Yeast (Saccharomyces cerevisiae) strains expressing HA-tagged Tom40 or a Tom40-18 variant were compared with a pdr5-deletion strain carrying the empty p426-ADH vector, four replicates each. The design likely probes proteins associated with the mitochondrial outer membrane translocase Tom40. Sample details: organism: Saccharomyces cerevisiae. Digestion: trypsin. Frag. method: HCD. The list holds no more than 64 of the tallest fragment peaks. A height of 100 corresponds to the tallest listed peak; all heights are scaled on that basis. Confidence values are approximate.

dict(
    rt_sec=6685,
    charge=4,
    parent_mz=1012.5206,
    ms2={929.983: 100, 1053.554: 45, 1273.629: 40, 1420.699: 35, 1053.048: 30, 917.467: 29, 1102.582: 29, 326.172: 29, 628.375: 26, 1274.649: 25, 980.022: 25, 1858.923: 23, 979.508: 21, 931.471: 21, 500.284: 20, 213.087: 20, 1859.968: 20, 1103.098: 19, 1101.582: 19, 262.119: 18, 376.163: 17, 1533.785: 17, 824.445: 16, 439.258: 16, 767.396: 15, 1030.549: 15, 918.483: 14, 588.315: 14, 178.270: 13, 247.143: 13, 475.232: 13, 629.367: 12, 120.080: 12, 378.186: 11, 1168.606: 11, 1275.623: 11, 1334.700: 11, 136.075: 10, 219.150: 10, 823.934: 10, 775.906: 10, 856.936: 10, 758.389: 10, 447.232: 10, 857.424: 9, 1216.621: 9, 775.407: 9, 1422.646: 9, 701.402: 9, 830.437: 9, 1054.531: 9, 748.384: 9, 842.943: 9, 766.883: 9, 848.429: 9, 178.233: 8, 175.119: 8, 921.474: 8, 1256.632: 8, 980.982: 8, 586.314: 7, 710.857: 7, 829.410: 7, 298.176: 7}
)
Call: FNNVLLTADKFASAGYMVFVPDILFGDAISSDKPIDR - 0.99
Mods: none
Calculated monoisotopic mass: 4046.0499 Da
Matched intensity: 73%
Bonds covered: 24 of 36
Assignments: 120.080: immonium F, 136.075: immonium Y, 175.119: y1+, 213.087: internal-PD, 219.150: internal-VF-CO, 247.143: internal-VF, 262.119: b2+, 326.172: internal-PDI, 376.163: b3+, 378.186: internal-MVF, 447.232: a4+, 475.232: b4+, 500.284: y4+, 588.315: b5+, 628.375: y5+, 701.402: b6+, 710.857: y13++, 758.389: y14-H2O++, 766.883: b15-NH3++, 767.396: y14++, 775.407: b15++, 775.906: b15++ iso1, 823.934: y15++, 830.437: y7+, 848.429: b16-NH3++, 856.936: b16++, 917.467: y8+, 921.474: y17-NH3++, 929.983: y17++, 979.508: y18++, 1030.549: y9+, 1053.048: y19++, 1053.554: y19++ iso1, 1101.582: y10+, 1102.582: y20++, 1216.621: y11+, 1256.632: y12-NH3+, 1273.629: y12+, 1334.700: b12+, 1420.699: y13+, 1533.785: y14+, 1858.923: y17+